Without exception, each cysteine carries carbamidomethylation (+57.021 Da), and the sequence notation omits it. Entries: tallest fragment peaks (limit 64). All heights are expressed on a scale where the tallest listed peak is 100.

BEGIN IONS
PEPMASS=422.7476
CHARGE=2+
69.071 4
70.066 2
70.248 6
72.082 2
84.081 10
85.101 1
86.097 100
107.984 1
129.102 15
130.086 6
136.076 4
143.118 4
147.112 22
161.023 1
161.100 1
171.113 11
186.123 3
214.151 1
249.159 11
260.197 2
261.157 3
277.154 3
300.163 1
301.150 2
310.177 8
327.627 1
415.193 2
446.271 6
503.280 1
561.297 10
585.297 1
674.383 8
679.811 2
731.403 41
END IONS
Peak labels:
84.081: imm(K-NH3)
86.097: imm(L/I)
129.102: y1-H2O
130.086: y1-NH3
143.118: a2
147.112: y1
171.113: b2
186.123: int. GK
261.157: y2
301.150: int. DGK
415.193: int. DGKN
446.271: y4
561.297: y5
674.383: y6
731.403: y7
Ranking:
1. IGLDGKNK, 0.99
Mods: none
Elemental formula: C36H65N11O12
Monoisotopic mass: 843.4814 Da
Error: -0.9 ppm
Bonds covered: 6 of 7
Precursor neutral mass: 843.481 Da
Residues the ladder does not order: G5-K6

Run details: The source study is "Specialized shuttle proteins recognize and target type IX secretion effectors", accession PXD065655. Organism: Flavobacterium johnsoniae. Conditions of this sample: strain: CJ1827 (streptomycin-resistant derivative of ATCC 17061); material: cell lysate; medium: Casitone Yeast Extract (CYE); extract: anti-GFP co-immunoprecipitation after DSSO cross-linking. The protein sample was treated with trypsin for digestion. Measured on Q Exactive Plus. Multiply charged fragments may be listed at their singly charged m/z, since the data were charge-deconvoluted.